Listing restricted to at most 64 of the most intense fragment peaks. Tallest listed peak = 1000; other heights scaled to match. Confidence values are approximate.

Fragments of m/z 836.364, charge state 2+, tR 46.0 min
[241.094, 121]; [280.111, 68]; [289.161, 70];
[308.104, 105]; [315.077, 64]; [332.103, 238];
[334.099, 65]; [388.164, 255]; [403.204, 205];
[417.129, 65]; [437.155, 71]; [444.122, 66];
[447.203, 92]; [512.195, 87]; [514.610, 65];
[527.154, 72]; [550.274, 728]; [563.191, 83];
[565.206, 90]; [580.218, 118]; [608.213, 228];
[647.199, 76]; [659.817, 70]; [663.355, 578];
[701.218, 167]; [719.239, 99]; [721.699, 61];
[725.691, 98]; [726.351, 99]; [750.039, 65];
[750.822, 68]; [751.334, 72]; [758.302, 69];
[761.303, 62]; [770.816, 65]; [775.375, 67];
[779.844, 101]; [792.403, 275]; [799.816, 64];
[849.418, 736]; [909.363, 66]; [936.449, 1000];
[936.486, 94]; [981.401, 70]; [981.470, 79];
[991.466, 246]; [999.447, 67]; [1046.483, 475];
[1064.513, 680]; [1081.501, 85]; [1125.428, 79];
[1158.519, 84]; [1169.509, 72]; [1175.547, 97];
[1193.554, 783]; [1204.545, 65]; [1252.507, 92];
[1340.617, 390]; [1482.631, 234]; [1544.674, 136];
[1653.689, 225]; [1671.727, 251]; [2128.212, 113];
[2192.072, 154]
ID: NGC(+57.02)FEQSGELFNNR
P(correct): 99%
Alternative assignments: nothing close
Mods: carbamidomethylation on C3
Monoisotopic mass: 1670.7107 Da
Intensity explained: 66%
Protein match: Alpha-2-macroglobulin-like (LOC116039002, A0A8C9XDN2)
Protein positions: 1081-1094
Measured neutral mass: 1670.713 Da
Peak labels: 280.111 = internal-C(+57.02)F-CO; 289.161 = y2; 308.104 = internal-C(+57.02)F; 315.077 = b3-NH3; 332.103 = b3; 403.204 = y3; 550.274 = y4; 565.206 = internal-C(+57.02)FEQ; 580.218 = a5; 608.213 = b5; 663.355 = y5; 719.239 = b6-NH3; 750.822 = y12(2+); 770.816 = y13-NH3(2+); 775.375 = y6-NH3; 792.403 = y6; 849.418 = y7; 936.449 = y8; 1046.483 = y9-H2O; 1064.513 = y9; 1175.547 = y10-H2O; 1193.554 = y10; 1252.507 = b11-NH3; 1340.617 = y11; 1482.631 = y12-H2O

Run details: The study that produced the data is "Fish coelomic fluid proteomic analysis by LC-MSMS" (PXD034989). Proteins were proteolysed with trypsin. The instrument was timsTOF Pro.